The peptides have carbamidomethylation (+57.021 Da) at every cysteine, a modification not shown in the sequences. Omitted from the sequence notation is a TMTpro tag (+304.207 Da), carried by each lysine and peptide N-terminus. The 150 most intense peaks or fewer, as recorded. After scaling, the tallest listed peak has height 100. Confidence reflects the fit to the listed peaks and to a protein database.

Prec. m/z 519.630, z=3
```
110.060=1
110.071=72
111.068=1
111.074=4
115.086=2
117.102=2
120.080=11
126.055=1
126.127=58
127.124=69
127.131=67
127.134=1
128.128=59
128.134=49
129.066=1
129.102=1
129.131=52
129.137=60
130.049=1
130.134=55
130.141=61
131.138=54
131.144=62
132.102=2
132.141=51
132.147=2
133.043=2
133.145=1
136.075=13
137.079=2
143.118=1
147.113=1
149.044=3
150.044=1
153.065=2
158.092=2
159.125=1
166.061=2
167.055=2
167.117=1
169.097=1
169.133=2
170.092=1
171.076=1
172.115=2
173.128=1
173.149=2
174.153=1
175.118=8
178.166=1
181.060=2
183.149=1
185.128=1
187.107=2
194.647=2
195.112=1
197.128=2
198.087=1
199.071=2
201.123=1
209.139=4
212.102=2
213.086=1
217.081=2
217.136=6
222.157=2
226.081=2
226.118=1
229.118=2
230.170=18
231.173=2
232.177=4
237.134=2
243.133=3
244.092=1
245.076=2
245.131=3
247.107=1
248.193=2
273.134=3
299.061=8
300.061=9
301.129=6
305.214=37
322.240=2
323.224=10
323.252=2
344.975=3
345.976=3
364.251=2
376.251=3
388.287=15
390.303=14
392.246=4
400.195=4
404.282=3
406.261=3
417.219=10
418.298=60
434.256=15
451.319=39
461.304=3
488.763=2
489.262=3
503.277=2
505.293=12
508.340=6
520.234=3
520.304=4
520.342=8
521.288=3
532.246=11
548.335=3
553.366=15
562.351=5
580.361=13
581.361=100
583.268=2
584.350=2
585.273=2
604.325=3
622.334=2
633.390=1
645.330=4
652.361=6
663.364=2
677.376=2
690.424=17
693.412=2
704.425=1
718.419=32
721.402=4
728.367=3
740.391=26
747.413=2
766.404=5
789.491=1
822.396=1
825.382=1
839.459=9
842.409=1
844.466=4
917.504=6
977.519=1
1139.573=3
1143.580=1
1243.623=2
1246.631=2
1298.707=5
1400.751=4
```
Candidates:
* LYHVCEK [0.99]
Calculated mass: 1555.8678 Da
Bonds covered: 6 of 6
Observed mass: 1555.868 Da
Order not fixed by the main ion series: none
Assignments: [(110.07, "Imm-H"), (111.07, "Imm-H isotope"), (126.13, "reporter ion"), (127.12, "reporter ion"), (127.13, "reporter ion"), (127.13, "reporter ion"), (128.13, "reporter ion"), (128.13, "reporter ion"), (129.13, "reporter ion"), (129.14, "reporter ion"), (130.13, "reporter ion"), (130.14, "reporter ion"), (131.14, "reporter ion"), (131.14, "reporter ion"), (132.14, "reporter ion"), (132.15, "reporter ion"), (133.04, "Imm-C(cam)"), (133.15, "reporter ion"), (136.08, "Imm-Y"), (137.08, "Imm-Y isotope"), (209.14, "int(HV-28)"), (237.13, "int(HV)"), (273.13, "int(YH-28)"), (301.13, "int(YH)"), (305.21, "tag ion"), (390.30, "a1"), (400.20, "int(YHV)"), (418.30, "b1"), (451.32, "y1"), (488.76, "y5^2"), (489.26, "b5^2"), (553.37, "a2"), (562.35, "y2-18"), (580.36, "y2"), (581.36, "b2"), (690.42, "a3"), (718.42, "b3"), (740.39, "y3"), (839.46, "y4"), (977.52, "b5"), (1139.57, "y6")]

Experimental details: The sample was sourced from Mus musculus. Sample details: material: chondrocytes; extract: total protein (unenriched); fraction: 12. Digestion enzyme: trypsin. Instrument = Orbitrap Fusion Lumos.